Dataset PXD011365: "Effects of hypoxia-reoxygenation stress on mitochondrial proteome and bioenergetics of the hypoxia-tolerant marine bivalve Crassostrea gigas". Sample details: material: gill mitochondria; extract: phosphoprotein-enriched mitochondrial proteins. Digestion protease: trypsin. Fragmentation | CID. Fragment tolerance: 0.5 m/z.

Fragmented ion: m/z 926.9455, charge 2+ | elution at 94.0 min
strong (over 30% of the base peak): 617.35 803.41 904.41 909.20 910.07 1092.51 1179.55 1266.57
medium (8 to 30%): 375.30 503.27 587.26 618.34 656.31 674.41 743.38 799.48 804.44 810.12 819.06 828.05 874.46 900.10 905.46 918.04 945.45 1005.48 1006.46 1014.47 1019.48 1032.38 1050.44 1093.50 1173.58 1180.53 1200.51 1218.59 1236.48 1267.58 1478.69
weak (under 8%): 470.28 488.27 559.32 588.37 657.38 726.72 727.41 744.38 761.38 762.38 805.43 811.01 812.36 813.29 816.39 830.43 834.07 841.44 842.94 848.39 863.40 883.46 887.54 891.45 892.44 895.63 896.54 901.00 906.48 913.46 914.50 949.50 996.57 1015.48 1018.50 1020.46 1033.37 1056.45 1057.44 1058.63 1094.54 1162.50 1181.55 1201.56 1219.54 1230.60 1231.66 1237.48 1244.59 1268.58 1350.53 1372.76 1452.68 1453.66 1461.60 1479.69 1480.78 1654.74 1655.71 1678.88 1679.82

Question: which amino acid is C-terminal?
That is arginine (R).

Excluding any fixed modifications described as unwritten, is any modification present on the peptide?
No, none to report.

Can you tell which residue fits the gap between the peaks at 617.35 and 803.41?
Here the gap is 186.06, a match for tryptophan (W) with its residue mass of 186.08.

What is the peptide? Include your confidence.
VVSDWSSSTTWNQSIR, almost certain

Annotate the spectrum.
617.35: y5+, 803.41: y6+, 904.41: y7+, 1179.55: y10+, 1266.57: y11+, 1092.51: y9+, 828.05: y14++, 1005.48: y8+, 1180.53: y10+ isotope, 1267.58: y11+ isotope, 905.46: y7+ isotope, 1093.50: y9+ isotope, 918.04: p-H2O++, 804.44: y6+ isotope, 618.34: y5+ isotope, 1006.46: y8+ isotope, 375.30: y3+, 503.27: y4+, 674.41: b6+, 819.06: y14-H2O++, 1032.38: b10-H2O+, 1236.48: b11+, 1478.69: b13+, 1218.59: b11-H2O+, 587.26: b5+, 656.31: b6-H2O+, 743.38: b7-H2O+, 1050.44: b10+, 848.39: b8+, 1452.68: y12+, 1219.54: b11-H2O+ isotope, 1479.69: b13+ isotope, 761.38: b7+, 1237.48: b11+ isotope, 1350.53: b12+, 830.43: b8-H2O+, 559.32: a5+, 1679.82: b15+ isotope, 657.38: b6-H2O+ isotope, 1453.66: y12+ isotope, 1654.74: y14+, 949.50: b9+, 1162.50: y10-NH3+, 744.38: b7-H2O+ isotope, 1033.37: b10-H2O+ isotope, 1461.60: b13-NH3+, 1655.71: y14+ isotope, 1678.88: b15+, 588.37: b5+ isotope